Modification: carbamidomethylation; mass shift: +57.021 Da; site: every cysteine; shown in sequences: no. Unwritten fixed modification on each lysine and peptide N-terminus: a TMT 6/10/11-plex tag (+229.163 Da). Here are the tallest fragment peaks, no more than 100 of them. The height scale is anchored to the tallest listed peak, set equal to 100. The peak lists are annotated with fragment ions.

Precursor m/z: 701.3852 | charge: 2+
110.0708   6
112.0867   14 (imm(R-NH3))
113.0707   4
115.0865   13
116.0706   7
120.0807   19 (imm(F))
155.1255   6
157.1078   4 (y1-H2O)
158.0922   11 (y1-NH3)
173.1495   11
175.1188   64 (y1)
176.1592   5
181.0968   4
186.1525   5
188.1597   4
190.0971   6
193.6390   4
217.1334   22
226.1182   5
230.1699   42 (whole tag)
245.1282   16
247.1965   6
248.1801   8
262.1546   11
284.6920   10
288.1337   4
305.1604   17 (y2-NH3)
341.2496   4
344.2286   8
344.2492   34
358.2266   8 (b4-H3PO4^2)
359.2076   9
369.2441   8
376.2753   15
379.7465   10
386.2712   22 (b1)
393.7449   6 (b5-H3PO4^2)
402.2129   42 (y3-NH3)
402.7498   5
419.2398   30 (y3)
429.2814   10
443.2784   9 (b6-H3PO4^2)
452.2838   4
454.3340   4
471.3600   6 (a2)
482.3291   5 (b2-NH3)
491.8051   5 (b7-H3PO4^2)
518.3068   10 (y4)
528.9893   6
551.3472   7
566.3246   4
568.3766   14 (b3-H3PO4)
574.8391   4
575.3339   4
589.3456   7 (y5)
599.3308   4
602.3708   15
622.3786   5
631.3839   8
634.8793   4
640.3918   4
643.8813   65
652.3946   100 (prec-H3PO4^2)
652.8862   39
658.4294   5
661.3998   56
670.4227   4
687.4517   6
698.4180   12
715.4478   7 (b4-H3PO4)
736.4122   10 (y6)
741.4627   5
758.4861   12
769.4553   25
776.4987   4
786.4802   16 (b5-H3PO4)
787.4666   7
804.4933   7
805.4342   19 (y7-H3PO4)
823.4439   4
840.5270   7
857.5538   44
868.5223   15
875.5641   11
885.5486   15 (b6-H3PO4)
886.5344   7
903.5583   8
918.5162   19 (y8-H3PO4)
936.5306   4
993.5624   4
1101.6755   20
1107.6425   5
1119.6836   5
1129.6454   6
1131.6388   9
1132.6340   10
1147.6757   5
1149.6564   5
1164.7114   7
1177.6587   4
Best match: RLS(+79.97)FAVPFR
Probability: 99%
Chemical formula: C60[13C]4H102N16[15N]O16P
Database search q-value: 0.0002
From protein: DNA-dependent protein kinase catalytic subunit (PRKDC, P78527)
Measured neutral mass: 1400.756 Da
Residues whose order the peaks leave open: L2-S3, P7-F8

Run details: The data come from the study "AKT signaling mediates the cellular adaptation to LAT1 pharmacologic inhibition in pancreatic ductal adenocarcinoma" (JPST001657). Sample from Homo sapiens. Proteins were proteolysed with trypsin. The spectra were recorded on Q Exactive.